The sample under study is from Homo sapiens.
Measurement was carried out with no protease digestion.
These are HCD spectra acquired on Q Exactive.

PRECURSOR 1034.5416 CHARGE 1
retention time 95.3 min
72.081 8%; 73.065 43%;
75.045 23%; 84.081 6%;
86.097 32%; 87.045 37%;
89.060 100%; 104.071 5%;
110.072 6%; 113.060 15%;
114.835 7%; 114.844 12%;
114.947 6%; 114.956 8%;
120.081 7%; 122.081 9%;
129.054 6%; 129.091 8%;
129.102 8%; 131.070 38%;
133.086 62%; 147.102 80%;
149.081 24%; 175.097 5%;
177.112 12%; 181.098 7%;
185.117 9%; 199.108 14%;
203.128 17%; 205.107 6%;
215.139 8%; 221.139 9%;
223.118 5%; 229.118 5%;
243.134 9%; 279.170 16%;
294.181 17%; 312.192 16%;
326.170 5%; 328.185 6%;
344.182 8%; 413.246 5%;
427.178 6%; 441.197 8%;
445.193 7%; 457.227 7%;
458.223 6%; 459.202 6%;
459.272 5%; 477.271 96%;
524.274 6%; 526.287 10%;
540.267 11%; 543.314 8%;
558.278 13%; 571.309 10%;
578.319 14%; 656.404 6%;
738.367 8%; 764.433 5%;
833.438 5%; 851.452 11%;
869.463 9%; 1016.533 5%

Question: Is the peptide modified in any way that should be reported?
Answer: No modifications to list.

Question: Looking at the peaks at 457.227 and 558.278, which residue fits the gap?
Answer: Peak-to-peak difference 101.051; matches threonine (T), residue mass 101.048.

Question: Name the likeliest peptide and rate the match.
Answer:
* VDIETPTLF (very strong)

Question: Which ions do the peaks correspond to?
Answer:
477.271,y4
86.097,imm. L/I
294.181,PTL-H2O internal
312.192,PTL internal
279.170,y2
578.319,y5
558.278,b5
851.452,b8-H2O
540.267,b5-H2O
869.463,b8
344.182,IET internal
738.367,b7-H2O
72.081,imm. V
120.081,imm. F
457.227,b4
328.185,b3
326.170,IET-H2O internal
1016.533,prec-H2O

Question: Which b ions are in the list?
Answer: b3, b4, b5 and b8.

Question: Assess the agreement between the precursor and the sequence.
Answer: With a calculated m/z of 1034.5405, the error comes to +1.1 ppm.

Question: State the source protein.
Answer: Aspartate--tRNA ligase, mitochondrial (DARS2, Q6PI48), residues 208 to 216.